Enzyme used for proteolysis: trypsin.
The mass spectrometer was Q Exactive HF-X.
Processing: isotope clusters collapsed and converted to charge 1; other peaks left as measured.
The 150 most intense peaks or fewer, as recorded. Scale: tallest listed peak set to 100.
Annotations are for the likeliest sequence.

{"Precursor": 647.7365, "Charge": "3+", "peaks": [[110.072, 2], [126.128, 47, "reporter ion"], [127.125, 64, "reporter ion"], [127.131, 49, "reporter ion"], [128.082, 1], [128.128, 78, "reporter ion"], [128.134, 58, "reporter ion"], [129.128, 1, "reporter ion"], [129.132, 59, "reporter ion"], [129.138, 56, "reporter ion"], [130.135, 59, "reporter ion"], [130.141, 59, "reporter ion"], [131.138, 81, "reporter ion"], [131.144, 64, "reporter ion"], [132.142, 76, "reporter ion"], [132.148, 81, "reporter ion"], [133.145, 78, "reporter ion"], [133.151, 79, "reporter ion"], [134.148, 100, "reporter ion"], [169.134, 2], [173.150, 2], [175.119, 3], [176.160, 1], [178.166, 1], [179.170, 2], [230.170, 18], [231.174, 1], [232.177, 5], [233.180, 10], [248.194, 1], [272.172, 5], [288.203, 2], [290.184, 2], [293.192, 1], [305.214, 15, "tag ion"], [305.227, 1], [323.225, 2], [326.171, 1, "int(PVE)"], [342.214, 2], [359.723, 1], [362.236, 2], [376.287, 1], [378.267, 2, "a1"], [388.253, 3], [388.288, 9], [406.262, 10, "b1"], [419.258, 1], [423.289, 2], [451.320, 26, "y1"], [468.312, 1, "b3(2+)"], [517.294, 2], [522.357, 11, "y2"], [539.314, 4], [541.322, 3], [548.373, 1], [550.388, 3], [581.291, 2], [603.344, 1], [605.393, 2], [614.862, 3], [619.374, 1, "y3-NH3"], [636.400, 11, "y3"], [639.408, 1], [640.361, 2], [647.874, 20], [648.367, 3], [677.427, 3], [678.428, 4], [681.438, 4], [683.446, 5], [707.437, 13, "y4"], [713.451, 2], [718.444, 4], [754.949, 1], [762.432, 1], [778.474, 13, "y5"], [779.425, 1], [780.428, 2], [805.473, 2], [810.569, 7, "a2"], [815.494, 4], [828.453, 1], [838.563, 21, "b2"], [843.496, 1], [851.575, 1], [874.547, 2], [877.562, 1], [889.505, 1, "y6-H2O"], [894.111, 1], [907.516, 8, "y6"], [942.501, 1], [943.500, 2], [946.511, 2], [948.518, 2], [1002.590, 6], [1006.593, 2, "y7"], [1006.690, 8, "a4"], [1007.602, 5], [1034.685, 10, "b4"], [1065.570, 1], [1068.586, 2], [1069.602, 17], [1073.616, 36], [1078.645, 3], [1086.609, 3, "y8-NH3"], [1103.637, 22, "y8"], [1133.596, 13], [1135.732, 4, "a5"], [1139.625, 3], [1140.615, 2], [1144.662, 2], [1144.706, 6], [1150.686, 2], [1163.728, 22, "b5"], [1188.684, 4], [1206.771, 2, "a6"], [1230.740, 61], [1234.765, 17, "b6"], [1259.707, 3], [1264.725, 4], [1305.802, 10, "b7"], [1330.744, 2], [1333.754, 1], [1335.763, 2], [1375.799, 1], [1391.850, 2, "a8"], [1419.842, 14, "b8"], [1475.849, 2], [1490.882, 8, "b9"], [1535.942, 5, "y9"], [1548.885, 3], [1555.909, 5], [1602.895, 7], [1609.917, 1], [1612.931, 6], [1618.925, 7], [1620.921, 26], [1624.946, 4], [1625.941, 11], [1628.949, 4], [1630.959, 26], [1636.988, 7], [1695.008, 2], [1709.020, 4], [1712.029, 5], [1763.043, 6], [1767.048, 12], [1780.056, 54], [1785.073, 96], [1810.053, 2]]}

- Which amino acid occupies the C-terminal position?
  Lysine (K).

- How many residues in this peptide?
  The peptide has 10 residues.

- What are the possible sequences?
  [TMTpro]-TK[TMTpro]PVEAANAK[TMTpro]
Estimated confidence: very high, 99%
Competing matches: n/a

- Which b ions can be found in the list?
  b1, b2, b3, b4, b5, b6, b7, b8 and b9.

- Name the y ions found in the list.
  y1, y2, y3, y4, y5, y6, y7, y8 and y9.